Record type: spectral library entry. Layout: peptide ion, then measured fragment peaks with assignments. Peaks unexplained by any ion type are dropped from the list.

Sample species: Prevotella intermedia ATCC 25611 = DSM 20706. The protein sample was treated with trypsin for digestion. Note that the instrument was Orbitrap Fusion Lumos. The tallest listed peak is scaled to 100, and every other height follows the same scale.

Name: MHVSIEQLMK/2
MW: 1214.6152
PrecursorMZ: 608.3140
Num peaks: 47
86.096 3 imm(L/I)
104.052 5 imm(M)
110.071 6 imm(H)
129.102 6 y1-H2O
130.086 4 y1-NH3
147.113 10 y1
201.123 2 int SI
209.139 5 int HV-CO
237.135 8 int HV
240.098 1 int EQ-H2O
241.112 14 a2
242.150 1 int QL
258.108 3 int EQ
269.107 100 b2
278.153 10 y2
330.165 1 int SIE
349.170 1 b6^2+
350.165 2 b3-H2O
353.182 1 int IEQ-H2O
368.175 29 b3
371.192 3 int IEQ
391.237 7 y3
413.200 2 b7^2+
429.233 2 int VSIE
437.196 2 b4-H2O
455.207 3 b4
458.225 6 int SIEQ
502.270 2 y4-NH3
519.296 6 y4
533.789 2 y9-H2O^2+
542.794 29 y9^2+
550.281 3 b5-H2O
568.291 3 b5
599.309 1 precursor-H2O^2+
599.802 2 precursor-NH3^2+
648.338 10 y5
697.333 4 b6
761.421 6 y6
825.391 10 b7
830.443 1 y7-H2O
848.453 54 y7
910.479 1 a8
920.467 1 b8-H2O
938.474 8 b8
947.521 62 y8
1069.516 2 b9
1084.578 5 y9
ID confidence: 99%

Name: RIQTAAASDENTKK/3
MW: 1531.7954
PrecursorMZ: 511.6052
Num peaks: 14
129.102 37 y1-H2O
147.113 18 y1
241.148 21 b4-H2O^2+
285.671 37 b5^2+
310.173 19 y5^2+
446.722 27 y8^2+
499.298 42 b4
570.336 69 b5
641.373 100 b6
712.414 36 b7
734.372 32 y6
821.401 61 y7
892.441 67 y8
963.481 28 y9
ID confidence: 99%